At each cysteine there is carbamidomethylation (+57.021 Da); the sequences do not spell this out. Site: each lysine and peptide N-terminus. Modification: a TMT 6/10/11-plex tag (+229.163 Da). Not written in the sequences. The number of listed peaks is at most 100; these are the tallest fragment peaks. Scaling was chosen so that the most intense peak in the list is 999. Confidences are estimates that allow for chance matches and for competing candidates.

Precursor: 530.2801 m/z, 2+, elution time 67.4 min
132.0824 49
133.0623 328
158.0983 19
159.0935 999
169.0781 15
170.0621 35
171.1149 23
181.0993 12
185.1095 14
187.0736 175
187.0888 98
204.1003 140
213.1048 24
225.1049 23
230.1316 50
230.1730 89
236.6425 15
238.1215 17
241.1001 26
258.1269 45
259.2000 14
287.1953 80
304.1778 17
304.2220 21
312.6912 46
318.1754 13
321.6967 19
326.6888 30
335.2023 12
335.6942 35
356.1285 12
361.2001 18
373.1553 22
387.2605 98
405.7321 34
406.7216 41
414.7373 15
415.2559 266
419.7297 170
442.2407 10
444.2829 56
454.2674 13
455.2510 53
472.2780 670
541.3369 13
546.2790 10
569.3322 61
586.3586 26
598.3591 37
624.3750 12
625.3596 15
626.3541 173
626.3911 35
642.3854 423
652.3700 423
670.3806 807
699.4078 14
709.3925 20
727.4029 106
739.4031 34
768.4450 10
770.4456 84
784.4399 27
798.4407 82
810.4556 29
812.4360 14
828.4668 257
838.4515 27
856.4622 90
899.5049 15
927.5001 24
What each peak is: 133.0623 [y1]; 159.0935 [Imm-W]; 187.0736 [y2-NH3]; 204.1003 [y2]; 230.1316 [internal WA-CO]; 230.1730 [whole tag]; 258.1269 [internal WA]; 259.2000 [a1]; 287.1953 [b1]; 373.1553 [y3-NH3]; 387.2605 [a2]; 415.2559 [b2]; 444.2829 [a3]; 454.2674 [b3-H2O]; 455.2510 [b3-NH3]; 472.2780 [b3]; 541.3369 [a4]; 569.3322 [b4]; 642.3854 [a5]; 652.3700 [b5-H2O]; 670.3806 [b5]; 828.4668 [a6]; 838.4515 [b6-H2O]; 856.4622 [b6]; 899.5049 [a7]; 927.5001 [b7]
Proposed peptide: GQGPTWAN (prob. 0.99)
Modified residues: only the fixed ones; Molecular formula: C44[13C]4H71N12[15N]O14; Theoretical neutral mass: 1058.5348 Da; Share of listed intensity explained: 77%; Precursor neutral mass: 1058.546 Da

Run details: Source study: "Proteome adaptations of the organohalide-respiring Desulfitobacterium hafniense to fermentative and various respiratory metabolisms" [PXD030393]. Derived from Desulfitobacterium hafniense DCB-2. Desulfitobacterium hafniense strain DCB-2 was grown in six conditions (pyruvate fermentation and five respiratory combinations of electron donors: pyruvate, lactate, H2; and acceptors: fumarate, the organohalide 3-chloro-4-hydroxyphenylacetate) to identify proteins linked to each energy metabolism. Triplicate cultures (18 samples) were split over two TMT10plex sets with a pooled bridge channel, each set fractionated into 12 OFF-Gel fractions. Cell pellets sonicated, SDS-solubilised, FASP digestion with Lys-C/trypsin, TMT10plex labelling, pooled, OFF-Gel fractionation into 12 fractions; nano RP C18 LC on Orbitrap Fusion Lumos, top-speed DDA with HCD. Sample details: strain: DCB-2; material: cells; extract: OFF-Gel peptide fraction; fraction: 05. Enzyme used for proteolysis: trypsin. MS instrument: Orbitrap Fusion Lumos | fragmentation: HCD.